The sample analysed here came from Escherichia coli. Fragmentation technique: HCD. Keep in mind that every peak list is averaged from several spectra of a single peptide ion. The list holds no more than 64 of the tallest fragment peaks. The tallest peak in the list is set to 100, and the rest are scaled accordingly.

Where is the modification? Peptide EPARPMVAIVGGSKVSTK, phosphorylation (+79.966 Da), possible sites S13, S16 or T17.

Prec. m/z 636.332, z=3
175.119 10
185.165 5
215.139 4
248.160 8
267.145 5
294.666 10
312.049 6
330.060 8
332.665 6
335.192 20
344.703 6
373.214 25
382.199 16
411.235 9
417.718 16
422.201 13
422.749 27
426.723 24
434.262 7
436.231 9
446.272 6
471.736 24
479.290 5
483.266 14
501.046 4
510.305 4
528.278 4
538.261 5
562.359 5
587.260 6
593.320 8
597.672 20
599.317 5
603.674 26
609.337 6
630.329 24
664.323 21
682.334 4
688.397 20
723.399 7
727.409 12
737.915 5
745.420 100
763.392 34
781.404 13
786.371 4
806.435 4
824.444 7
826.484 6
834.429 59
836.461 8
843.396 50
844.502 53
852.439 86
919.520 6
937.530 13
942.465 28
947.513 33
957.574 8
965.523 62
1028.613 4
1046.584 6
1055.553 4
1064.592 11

The site of modification is S13; the peptide is EPARPMVAIVGGS(+79.97)KVSTK. Ion(s) y3 at 335.192, y4 at 434.262 and y5 at 562.359: match for S13, no match for S16. Placement on S13 fits y2 at 248.160, y3 at 335.192 and y4 at 434.262; placement on T17 does not.

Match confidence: high, 99%
Annotated peaks: y2 at 248.160; b5-H2O^2 at 267.145; b6-H2O^2 at 332.665; y3 at 335.192; y7-H3PO4^2 at 344.703; y8-H3PO4^2 at 373.214; b7-H2O^2 at 382.199; b8-H2O^2 at 417.718; y8^2 at 422.201; y9-H3PO4^2 at 422.749; b8^2 at 426.723; y4 at 434.262; b4-H2O at 436.231; y9^2 at 471.736; y10-H3PO4^2 at 479.290; b9^2 at 483.266; y10^2 at 528.278; y5 at 562.359; y17^3 at 593.320; precursor-H3PO4^3 at 603.674; precursor-H2O^3 at 630.329; b6-H2O at 664.323; b6 at 682.334; y7-H3PO4 at 688.397; b15-H3PO4^2 at 737.915; y8-H3PO4 at 745.420; b7-H2O at 763.392; b7 at 781.404; y7 at 786.371; a8 at 824.444; b8-H2O at 834.429; y8 at 843.396; b8 at 852.439; a9 at 937.530; y9 at 942.465; b9-H2O at 947.513; y10-H3PO4 at 957.574; b9 at 965.523; y11-H3PO4 at 1028.613; b10-H2O at 1046.584; y10 at 1055.553; b10 at 1064.592